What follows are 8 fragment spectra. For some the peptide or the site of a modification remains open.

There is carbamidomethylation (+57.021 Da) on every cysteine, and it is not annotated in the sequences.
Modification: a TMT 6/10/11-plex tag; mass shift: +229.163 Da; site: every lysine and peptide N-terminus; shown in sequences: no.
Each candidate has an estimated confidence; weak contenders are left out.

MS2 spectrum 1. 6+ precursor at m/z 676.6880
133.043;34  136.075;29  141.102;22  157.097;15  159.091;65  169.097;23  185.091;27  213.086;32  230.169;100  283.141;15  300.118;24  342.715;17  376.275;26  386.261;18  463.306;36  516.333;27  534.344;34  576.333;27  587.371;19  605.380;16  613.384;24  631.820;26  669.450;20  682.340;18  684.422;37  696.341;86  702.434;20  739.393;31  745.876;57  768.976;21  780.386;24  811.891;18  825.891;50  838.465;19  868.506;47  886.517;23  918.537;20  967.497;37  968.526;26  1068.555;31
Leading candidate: AFQYVETHGEVCPANWTPDSPTIKPS(-h2o)PAASK 40%; else AFQYVETHGEVCPANWTPDSPTIKPSPAAS(-h2o)K 5%
Fragment assignments for the first candidate:
133.043;34(imm(C(cam)))  136.075;29(imm(Y))  141.102;22(internal PA-CO)  157.097;15(internal SP-CO)  159.091;65(imm(W))  169.097;23(internal PA)  185.091;27(internal SP)  213.086;32(internal PD)  230.169;100(tag ion)  283.141;15(internal PAN)  300.118;24(internal PDS)  342.715;17(y5-H2O++)  376.275;26(y1+)  386.261;18(?)  463.306;36(y2+)  516.333;27(y3-H2O+)  534.344;34(y3+)  576.333;27(b3+)  587.371;19(y4-H2O+)  605.380;16(y4+)  613.384;24(y8++)  631.820;26(b9++)  669.450;20(internal PTIK)  682.340;18(?)  684.422;37(y5-H2O+)  696.341;86(b10++)  702.434;20(y5+)  739.393;31(b4+)  745.876;57(b11++)  768.976;21(y11++)  780.386;24(?)  811.891;18(?)  825.891;50(b12++)  838.465;19(b5+)  868.506;47(y7+)  886.517;23(?)  918.537;20(y14++)  967.497;37(?)  968.526;26(?)  1068.555;31(b7+)

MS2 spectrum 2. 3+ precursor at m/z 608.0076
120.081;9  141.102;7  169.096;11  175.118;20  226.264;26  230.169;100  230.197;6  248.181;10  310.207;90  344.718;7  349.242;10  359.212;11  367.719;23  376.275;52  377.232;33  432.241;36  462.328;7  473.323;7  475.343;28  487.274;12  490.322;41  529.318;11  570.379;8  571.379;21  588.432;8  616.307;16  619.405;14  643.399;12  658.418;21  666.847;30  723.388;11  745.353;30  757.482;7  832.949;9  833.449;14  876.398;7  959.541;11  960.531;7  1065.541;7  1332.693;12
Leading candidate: FLPAVSDEN(deam)SKR 99%
Fragment assignments:
120.081;9(imm(F))  141.102;7(internal PA-CO)  169.096;11(internal PA)  175.118;20(y1+)  226.264;26(?)  230.169;100(tag ion)  230.197;6(?)  248.181;10(?)  310.207;90(y3++)  344.718;7(?)  349.242;10(a1+)  359.212;11(y4-NH3++)  367.719;23(y4++)  376.275;52(?)  377.232;33(b1+)  432.241;36(y5++)  462.328;7(a2+)  473.323;7(?)  475.343;28(?)  487.274;12(?)  490.322;41(b2+)  529.318;11(?)  570.379;8(?)  571.379;21(?)  588.432;8(?)  616.307;16(?)  619.405;14(y3+)  643.399;12(?)  658.418;21(b4+)  666.847;30(y10++)  723.388;11(y11++)  745.353;30(?)  757.482;7(b5+)  832.949;9(?)  833.449;14(?)  876.398;7(?)  959.541;11(b7+)  960.531;7(?)  1065.541;7(y7+)  1332.693;12(y10+)

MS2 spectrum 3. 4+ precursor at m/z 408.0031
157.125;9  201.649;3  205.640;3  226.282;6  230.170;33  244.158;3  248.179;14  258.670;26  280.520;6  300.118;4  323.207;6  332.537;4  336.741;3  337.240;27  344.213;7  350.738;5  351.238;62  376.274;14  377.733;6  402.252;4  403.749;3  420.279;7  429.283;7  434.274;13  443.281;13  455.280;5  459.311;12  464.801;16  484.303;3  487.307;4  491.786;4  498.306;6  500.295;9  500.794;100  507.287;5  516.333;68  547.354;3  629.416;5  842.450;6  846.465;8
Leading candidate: NKPSDLGT(-h2o)K 90%
Fragment assignments:
157.125;9(?)  201.649;3(?)  205.640;3(?)  226.282;6(?)  230.170;33(tag ion)  244.158;3(?)  248.179;14(?)  258.670;26(y3++)  280.520;6(?)  300.118;4(internal PSD)  323.207;6(?)  332.537;4(?)  336.741;3(?)  337.240;27(?)  344.213;7(b1+)  350.738;5(?)  351.238;62(b2++)  376.274;14(y1+)  377.733;6(?)  402.252;4(?)  403.749;3(parent-NH3++++)  420.279;7(?)  429.283;7(?)  434.274;13(b4-H2O++)  443.281;13(b4++)  455.280;5(?)  459.311;12(y2+)  464.801;16(?)  484.303;3(?)  487.307;4(?)  491.786;4(b5-H2O++)  498.306;6(?)  500.295;9(?)  500.794;100(b5++)  507.287;5(?)  516.333;68(y3+)  547.354;3(?)  629.416;5(y4+)  842.450;6(?)  846.465;8(?)

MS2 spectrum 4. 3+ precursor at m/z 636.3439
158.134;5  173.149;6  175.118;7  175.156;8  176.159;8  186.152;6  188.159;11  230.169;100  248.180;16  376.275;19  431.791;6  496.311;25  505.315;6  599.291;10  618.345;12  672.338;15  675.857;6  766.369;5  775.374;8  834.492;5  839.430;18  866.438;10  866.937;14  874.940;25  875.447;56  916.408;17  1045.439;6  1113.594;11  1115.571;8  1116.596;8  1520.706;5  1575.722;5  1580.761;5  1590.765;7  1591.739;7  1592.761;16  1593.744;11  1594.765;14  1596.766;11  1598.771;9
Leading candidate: PTEDEDEKEK 99%
Fragment assignments:
158.134;5(?)  173.149;6(?)  175.118;7(?)  175.156;8(?)  176.159;8(?)  186.152;6(?)  188.159;11(?)  230.169;100(tag ion)  248.180;16(?)  376.275;19(y1+)  431.791;6(y3++)  496.311;25(y4++)  505.315;6(y2+)  599.291;10(?)  618.345;12(y6++)  672.338;15(b4+)  675.857;6(y7++)  766.369;5(b9++)  775.374;8(?)  834.492;5(?)  839.430;18(?)  866.438;10(?)  866.937;14(?)  874.940;25(?)  875.447;56(?)  916.408;17(b6+)  1045.439;6(b7+)  1113.594;11(?)  1115.571;8(?)  1116.596;8(?)  1520.706;5(?)  1575.722;5(?)  1580.761;5(?)  1590.765;7(?)  1591.739;7(?)  1592.761;16(?)  1593.744;11(?)  1594.765;14(?)  1596.766;11(?)  1598.771;9(?)

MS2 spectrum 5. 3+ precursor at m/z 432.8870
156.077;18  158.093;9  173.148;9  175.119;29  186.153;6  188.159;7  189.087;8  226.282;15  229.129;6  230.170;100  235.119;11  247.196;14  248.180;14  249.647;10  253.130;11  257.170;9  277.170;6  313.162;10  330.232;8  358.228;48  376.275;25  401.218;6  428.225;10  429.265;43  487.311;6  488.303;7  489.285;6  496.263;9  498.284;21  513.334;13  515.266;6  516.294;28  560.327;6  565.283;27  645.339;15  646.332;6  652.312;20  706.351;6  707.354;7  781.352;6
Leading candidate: QASESS(-h2o)SRPH 70%; else QASES(-h2o)SSRPH 10%; else QASESSS(-h2o)RPH 5%
Fragment assignments for the first candidate:
156.077;18(y1+)  158.093;9(?)  173.148;9(?)  175.119;29(?)  186.153;6(?)  188.159;7(?)  189.087;8(?)  226.282;15(?)  229.129;6(?)  230.170;100(tag ion)  235.119;11(y2-H2O+)  247.196;14(?)  248.180;14(?)  249.647;10(?)  253.130;11(y2+)  257.170;9(?)  277.170;6(?)  313.162;10(internal S(-h2o)SR)  330.232;8(a1+)  358.228;48(b1+)  376.275;25(?)  401.218;6(?)  428.225;10(?)  429.265;43(b2+)  487.311;6(?)  488.303;7(a3+)  489.285;6(?)  496.263;9(y4+)  498.284;21(b3-H2O+)  513.334;13(?)  515.266;6(?)  516.294;28(b3+)  560.327;6(?)  565.283;27(y5+)  645.339;15(b4+)  646.332;6(?)  652.312;20(y6+)  706.351;6(?)  707.354;7(?)  781.352;6(y7+)

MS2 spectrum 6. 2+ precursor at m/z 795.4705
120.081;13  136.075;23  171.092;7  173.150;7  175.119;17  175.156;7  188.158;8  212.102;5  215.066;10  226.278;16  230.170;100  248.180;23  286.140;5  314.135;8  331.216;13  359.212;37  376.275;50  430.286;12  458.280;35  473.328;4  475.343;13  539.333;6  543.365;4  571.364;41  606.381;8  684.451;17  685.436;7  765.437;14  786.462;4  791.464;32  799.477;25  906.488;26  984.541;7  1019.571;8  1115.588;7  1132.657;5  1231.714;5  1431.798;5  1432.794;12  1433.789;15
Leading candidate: EVLIN(deam)GQMVK 99%
Fragment assignments:
120.081;13(?)  136.075;23(?)  171.092;7(?)  173.150;7(?)  175.119;17(?)  175.156;7(?)  188.158;8(?)  212.102;5(?)  215.066;10(?)  226.278;16(?)  230.170;100(tag ion)  248.180;23(?)  286.140;5(internal IN(deam)G)  314.135;8(?)  331.216;13(a1+)  359.212;37(b1+)  376.275;50(y1+)  430.286;12(a2+)  458.280;35(b2+)  473.328;4(?)  475.343;13(y2+)  539.333;6(?)  543.365;4(a3+)  571.364;41(b3+)  606.381;8(y3+)  684.451;17(b4+)  685.436;7(?)  765.437;14(?)  786.462;4(parent-H2O++)  791.464;32(y5+)  799.477;25(b5+)  906.488;26(y6+)  984.541;7(?)  1019.571;8(y7+)  1115.588;7(b8+)  1132.657;5(y8+)  1231.714;5(y9+)  1431.798;5(?)  1432.794;12(?)  1433.789;15(?)

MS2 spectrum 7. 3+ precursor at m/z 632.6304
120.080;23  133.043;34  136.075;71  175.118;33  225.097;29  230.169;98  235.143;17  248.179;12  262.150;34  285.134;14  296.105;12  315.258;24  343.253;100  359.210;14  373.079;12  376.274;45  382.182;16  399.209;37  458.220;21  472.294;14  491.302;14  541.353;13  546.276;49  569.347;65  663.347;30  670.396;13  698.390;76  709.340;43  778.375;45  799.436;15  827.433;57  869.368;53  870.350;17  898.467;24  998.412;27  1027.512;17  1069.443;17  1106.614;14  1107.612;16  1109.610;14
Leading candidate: LPEEEAECYFHSR 99%
Fragment assignments:
120.080;23(imm(F))  133.043;34(imm(C(cam)))  136.075;71(imm(Y))  175.118;33(y1+)  225.097;29(internal HS)  230.169;98(tag ion)  235.143;17(?)  248.179;12(?)  262.150;34(y2+)  285.134;14(internal FH)  296.105;12(?)  315.258;24(a1+)  343.253;100(b1+)  359.210;14(?)  373.079;12(?)  376.274;45(?)  382.182;16(y3-NH3+)  399.209;37(y3+)  458.220;21(?)  472.294;14(?)  491.302;14(?)  541.353;13(a3+)  546.276;49(y4+)  569.347;65(b3+)  663.347;30(?)  670.396;13(a4+)  698.390;76(b4+)  709.340;43(y5+)  778.375;45(?)  799.436;15(a5+)  827.433;57(b5+)  869.368;53(y6+)  870.350;17(?)  898.467;24(b6+)  998.412;27(y7+)  1027.512;17(b7+)  1069.443;17(y8+)  1106.614;14(?)  1107.612;16(?)  1109.610;14(?)

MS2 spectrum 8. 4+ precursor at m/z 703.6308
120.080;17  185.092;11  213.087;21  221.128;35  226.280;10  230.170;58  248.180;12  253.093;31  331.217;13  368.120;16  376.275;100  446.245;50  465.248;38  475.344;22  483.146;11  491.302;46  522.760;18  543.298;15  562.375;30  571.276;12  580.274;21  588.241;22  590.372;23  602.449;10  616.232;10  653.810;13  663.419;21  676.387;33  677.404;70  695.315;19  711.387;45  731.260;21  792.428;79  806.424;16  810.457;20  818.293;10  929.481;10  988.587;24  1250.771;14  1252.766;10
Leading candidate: TDPPAVN(deam)GASLGPSISEPDLTSVK 75%
Fragment assignments:
120.080;17(?)  185.092;11(?)  213.087;21(?)  221.128;35(?)  226.280;10(?)  230.170;58(tag ion)  248.180;12(?)  253.093;31(?)  331.217;13(b1+)  368.120;16(?)  376.275;100(y1+)  446.245;50(b2+)  465.248;38(?)  475.344;22(y2+)  483.146;11(?)  491.302;46(?)  522.760;18(?)  543.298;15(b3+)  562.375;30(y3+)  571.276;12(?)  580.274;21(?)  588.241;22(?)  590.372;23(?)  602.449;10(?)  616.232;10(?)  653.810;13(?)  663.419;21(y4+)  676.387;33(?)  677.404;70(?)  695.315;19(?)  711.387;45(b5+)  731.260;21(?)  792.428;79(?)  806.424;16(?)  810.457;20(b6+)  818.293;10(?)  929.481;10(?)  988.587;24(y7+)  1250.771;14(?)  1252.766;10(?)

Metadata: Species sampled: Homo sapiens. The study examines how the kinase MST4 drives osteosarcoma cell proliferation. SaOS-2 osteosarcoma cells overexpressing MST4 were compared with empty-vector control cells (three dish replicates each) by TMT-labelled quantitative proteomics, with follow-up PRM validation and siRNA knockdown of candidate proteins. Digestion was done with trypsin. Instrument: Orbitrap Fusion, HCD.